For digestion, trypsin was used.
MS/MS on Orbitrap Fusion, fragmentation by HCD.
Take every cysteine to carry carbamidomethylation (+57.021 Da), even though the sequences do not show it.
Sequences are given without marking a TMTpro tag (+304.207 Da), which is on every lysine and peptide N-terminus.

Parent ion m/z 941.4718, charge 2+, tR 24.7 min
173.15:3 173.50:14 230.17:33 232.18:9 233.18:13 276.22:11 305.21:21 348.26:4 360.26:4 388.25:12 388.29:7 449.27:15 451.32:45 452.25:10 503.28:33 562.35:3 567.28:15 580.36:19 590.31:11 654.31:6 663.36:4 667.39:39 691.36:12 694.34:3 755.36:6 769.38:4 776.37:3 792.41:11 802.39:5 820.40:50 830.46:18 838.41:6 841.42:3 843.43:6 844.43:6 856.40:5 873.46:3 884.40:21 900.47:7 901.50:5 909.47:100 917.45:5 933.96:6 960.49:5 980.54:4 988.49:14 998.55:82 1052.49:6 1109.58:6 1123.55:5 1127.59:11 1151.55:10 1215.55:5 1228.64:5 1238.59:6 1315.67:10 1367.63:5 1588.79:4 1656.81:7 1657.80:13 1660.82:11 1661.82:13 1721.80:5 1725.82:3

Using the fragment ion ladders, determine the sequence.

The precursor ion (m/z 941.4718, charge 2+) has a neutral mass of 1880.929 Da.

Reading the y ions from the C-terminus, with water plus a proton (19.018) as the start:
y1 451.32: +432.30 = K(+304.21)
y2 580.36: +129.04 = E
y3 667.39: +87.03 = S
y4 830.46: +163.07 = Y
y5 901.50: +71.04 = A
y6 998.55: +97.05 = P
y7 1127.59: +129.04 = E
y8 1228.64: +101.05 = T
y9 1315.67: +87.03 = S
What is left from the last y ion to MH+: 566.27 = a mass that would fit D + M(+15.99), after taking off the terminal +304.21

b-ion ladder, read starting at the N-terminus, from a single proton (1.007):
b1 452.25: +451.24 = M(+15.99) with the terminal +304.21
b2 567.28: +115.03 = D
b3 654.31: +87.03 = S
b4 755.36: +101.05 = T
b5 884.40: +129.04 = E
b7 1052.49: +168.09 = a mass that would fit A + P
b8 1215.55: +163.06 = Y
Delta (MH+ - H2O - last b): 648.38 = a gap, left open

Calculated mass 1880.932 Da; matched peptide M(ox)DSTEPAYSEK.

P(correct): 0.99
Identified fragments: 909.47 precursor-CH4SO 2+, 998.55 y6, 820.40 b5-CH4SO, 451.32 y1, 667.39 y3, 503.28 b2-CH4SO, 884.40 b5, 305.21 tag ion, 580.36 y2, 830.46 y4, 567.28 b2, 988.49 b7-CH4SO, 691.36 b4-CH4SO, 1127.59 y7, 590.31 b3-CH4SO, 1315.67 y9, 1151.55 b8-CH4SO, 452.25 b1, 1052.49 b7, 755.36 b4, 1109.58 y7-H2O, 654.31 b3, 1238.59 b9-CH4SO, 1228.64 y8, 1215.55 b8, 856.40 a5, 901.50 y5, 917.45 b6-CH4SO, 1367.63 b10-CH4SO, 980.54 y6-H2O, 562.35 y2-H2O